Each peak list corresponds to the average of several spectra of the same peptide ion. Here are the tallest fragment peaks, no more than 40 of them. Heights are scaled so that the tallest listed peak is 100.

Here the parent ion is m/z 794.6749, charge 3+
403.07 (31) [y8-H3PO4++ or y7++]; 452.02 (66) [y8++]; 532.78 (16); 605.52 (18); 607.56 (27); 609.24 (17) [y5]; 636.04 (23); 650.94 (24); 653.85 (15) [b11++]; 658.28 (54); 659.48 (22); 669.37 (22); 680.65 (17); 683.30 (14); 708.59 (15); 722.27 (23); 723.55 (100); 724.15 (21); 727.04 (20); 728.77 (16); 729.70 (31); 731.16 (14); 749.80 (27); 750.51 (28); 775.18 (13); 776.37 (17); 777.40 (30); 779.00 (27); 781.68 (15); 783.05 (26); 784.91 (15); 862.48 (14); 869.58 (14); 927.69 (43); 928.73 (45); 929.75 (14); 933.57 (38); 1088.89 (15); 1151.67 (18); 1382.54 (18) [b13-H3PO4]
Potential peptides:
#1 (me2)-LSS(ph)S(ph)PQC(cam)TLSGSSPPVGS(ph)LPK(me2) [long shot]
#2 (me2)-LS(ph)SS(ph)PQC(cam)TLSGSSPPVGS(ph)LPK(me2) [long shot]
#3 (me2)-LSSS(ph)PQC(cam)TLSGSS(ph)PPVGS(ph)LPK(me2) [long shot]
#4 (me2)-LSSS(ph)PQC(cam)T(ph)LSGSSPPVGS(ph)LPK(me2) [long shot]
The site of the modification is ambiguous.

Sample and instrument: Sample source (organism): Arabidopsis thaliana. Fragmentation method: CID. The fragment scans are low resolution (about ±0.5 m/z).